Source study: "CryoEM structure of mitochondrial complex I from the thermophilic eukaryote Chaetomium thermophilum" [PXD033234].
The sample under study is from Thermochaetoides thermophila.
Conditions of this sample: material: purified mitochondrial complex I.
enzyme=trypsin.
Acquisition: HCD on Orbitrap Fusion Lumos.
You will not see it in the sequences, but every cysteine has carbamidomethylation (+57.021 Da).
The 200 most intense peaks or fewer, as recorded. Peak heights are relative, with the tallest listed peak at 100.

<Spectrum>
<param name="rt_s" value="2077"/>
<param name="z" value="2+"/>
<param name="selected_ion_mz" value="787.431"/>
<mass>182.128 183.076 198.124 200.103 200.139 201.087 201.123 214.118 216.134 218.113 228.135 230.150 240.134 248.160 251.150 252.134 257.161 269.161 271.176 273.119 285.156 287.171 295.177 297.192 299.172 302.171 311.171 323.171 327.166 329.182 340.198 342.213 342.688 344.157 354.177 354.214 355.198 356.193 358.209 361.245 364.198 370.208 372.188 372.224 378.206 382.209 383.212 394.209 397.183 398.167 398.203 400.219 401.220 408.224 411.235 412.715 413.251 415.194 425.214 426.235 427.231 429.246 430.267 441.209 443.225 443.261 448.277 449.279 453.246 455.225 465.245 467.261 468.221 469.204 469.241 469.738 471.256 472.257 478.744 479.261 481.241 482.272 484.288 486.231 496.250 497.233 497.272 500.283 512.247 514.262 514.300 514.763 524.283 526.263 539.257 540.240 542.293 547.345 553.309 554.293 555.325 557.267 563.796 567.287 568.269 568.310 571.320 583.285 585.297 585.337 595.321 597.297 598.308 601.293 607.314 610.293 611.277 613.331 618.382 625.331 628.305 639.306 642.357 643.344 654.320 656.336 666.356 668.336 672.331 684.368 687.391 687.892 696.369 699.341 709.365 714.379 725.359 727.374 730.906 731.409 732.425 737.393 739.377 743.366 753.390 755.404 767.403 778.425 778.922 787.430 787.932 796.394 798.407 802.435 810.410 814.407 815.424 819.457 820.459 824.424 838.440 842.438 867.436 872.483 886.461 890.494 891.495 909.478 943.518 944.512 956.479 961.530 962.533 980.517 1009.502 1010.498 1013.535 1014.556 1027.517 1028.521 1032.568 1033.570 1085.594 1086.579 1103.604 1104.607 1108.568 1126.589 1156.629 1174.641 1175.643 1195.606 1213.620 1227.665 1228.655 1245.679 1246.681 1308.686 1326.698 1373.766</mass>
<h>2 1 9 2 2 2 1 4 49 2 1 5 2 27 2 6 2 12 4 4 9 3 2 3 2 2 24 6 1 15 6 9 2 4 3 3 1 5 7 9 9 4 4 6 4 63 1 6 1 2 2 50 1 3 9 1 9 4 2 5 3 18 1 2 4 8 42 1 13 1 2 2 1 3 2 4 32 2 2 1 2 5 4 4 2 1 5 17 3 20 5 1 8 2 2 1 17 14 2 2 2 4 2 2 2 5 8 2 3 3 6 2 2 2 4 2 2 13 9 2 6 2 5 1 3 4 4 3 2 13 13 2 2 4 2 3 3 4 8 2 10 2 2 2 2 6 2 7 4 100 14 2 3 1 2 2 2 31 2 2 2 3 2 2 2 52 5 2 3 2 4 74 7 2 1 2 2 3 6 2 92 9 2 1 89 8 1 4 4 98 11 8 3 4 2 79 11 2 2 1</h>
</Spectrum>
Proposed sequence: (+42.01)-ASKAAAAAASNAVSITK
Probability: 99%
Monoisotopic mass: 1572.8471 Da
Matched intensity: 81%
Cleavages seen: 16 of 16
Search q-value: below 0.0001
Source protein: NADH-ubiquinone oxidoreductase-like protein (CTHT_0063510, G0SEF0)
Taxon: Chaetomium thermophilum
Observed mass: 1572.847 Da
Order not shown by the fragments: none
Fragment matches:
183.076,b2-H2O
198.124,internal SK-H2O
200.139,internal KA
201.087,b2
201.123,internal SI
214.118,internal AAA
216.134,internal SK
230.150,y2-H2O
248.160,y2
269.161,internal SKA-H2O
271.176,internal KAA
273.119,internal ASN
285.156,internal NAV
287.171,internal SKA
302.171,internal SIT
311.171,b3-H2O
329.182,b3
342.213,internal KAAA
342.688,b8++
344.157,internal AASN
358.209,internal SKAA
361.245,y3
372.188,internal SNAV
372.224,a4
378.206,b9++
382.209,b4-H2O
383.212,b4-H2O 13C
400.219,b4
401.220,b4 13C
412.715,b10-H2O++
430.267,y4-H2O
443.261,a5
448.277,y4
449.279,y4 13C
453.246,b5-H2O
469.738,b11-H2O++
471.256,b5
472.257,b5 13C
478.744,b11++
514.262,b12++
514.300,a6
514.763,b12++ 13C
524.283,b6-H2O
542.293,b6
547.345,y5
563.796,b13++
585.337,a7
595.321,b7-H2O
598.308,b14-H2O++
607.314,b14++
613.331,b7
618.382,y6
666.356,b8-H2O
684.368,b8
687.391,y15++
687.892,y15++ 13C
714.379,b16++
730.906,y16++
731.409,y16++ 13C
732.425,y7
737.393,b9-H2O
755.404,b9
778.425,prec-H2O++
778.922,prec-H2O++ 13C
787.430,prec++
787.932,prec++ 13C
802.435,y8-NH3
819.457,y8
820.459,y8 13C
824.424,b10-H2O
842.438,b10
872.483,y9-H2O
890.494,y9
891.495,y9 13C
943.518,y10-H2O
956.479,b11
961.530,y10
962.533,y10 13C
1009.502,b12-H2O
1010.498,b12-NH3
1014.556,y11-H2O
1027.517,b12
1028.521,b12 13C
1032.568,y11
1033.570,y11 13C
1085.594,y12-H2O
1086.579,y12-NH3
1103.604,y12
1104.607,y12 13C
1108.568,b13-H2O
1126.589,b13
1156.629,y13-H2O
1174.641,y13
1175.643,y13 13C
1195.606,b14-H2O
1213.620,b14
1227.665,y14-H2O
1245.679,y14
1246.681,y14 13C
1308.686,b15-H2O
1326.698,b15
1373.766,y15